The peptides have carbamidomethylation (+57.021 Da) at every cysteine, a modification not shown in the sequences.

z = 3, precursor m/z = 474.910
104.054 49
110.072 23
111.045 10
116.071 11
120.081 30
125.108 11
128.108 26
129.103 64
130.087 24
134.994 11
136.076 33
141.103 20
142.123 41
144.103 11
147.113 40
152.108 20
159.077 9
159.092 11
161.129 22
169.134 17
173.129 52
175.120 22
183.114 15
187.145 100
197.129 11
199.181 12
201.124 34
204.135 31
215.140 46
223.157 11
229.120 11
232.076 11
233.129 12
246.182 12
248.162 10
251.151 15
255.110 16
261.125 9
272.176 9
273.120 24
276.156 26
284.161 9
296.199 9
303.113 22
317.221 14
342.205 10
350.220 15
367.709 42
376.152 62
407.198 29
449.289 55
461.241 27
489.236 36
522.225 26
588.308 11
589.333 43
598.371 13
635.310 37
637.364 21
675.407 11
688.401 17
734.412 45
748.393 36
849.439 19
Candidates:
* STICAAMVGNTIGK | 0.90
Modified residues: only the fixed ones
Formula: C58H103N17O20S2
Calculated mass: 1421.7007 Da
Intensity explained: 21%
Backbone bonds with an ion: 5 of 13
Organism: Kuenenia stuttgartiensis
Residues the ladder does not order: S1-M7, G9-T11
Matched peaks: 129.10 -> y1-H2O, 104.05 -> immonium M, 589.33 -> y6, 147.11 -> y1, 201.12 -> y4-NH3 2+, 204.14 -> y2, 130.09 -> y1-NH3, 688.40 -> y7, 317.22 -> y3, 284.16 -> b3-H2O

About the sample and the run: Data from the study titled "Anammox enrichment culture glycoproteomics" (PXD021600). Organisms in this study: Candidatus Kuenenia stuttgartensis and Candidatus Brocadia sapporoensis. Experimental condition: material: enrichment culture biomass. Proteolytic enzyme: trypsin. Instrument: Q Exactive, HCD.